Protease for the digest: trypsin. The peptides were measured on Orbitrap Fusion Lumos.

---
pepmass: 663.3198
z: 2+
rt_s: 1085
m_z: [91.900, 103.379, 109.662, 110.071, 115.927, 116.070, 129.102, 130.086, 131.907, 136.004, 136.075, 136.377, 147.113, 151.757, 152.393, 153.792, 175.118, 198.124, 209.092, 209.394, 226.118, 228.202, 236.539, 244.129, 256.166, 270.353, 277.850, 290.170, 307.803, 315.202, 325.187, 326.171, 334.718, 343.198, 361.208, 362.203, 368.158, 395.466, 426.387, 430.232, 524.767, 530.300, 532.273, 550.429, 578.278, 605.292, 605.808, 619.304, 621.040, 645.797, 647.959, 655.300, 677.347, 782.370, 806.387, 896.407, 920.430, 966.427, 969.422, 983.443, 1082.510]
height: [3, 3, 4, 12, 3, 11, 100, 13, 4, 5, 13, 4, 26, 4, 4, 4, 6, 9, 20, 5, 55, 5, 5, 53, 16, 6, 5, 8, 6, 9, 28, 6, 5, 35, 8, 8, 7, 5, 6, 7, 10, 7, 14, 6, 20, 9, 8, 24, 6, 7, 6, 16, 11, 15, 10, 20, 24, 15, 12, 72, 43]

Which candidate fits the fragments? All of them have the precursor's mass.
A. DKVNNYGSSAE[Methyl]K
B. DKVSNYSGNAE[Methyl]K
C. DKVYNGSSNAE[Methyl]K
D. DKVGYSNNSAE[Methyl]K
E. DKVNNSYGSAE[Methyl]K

Candidate B. Totals of matched b and y ions: 8 for A, 13 for B, 8 for C, 8 for D and 8 for E.

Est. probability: 90%
Interpreted peaks:
147.113 → y1 +K
290.170 → y2 +E[Methyl]
361.208 → y3 +A
532.273 → y5 +GN
619.304 → y6 +S
782.370 → y7 +Y
896.407 → y8 +N
983.443 → y9 +S
1082.510 → y10 +V
605.808 → y11 2+ +K
244.129 → b2 +DK
343.198 → b3 +V
430.232 → b4 +S
129.102 → y1-H2O
130.086 → y1-NH3
226.118 → b2-H2O
325.187 → b3-H2O
326.171 → b3-NH3
315.202 → a3
136.075 → Imm-Y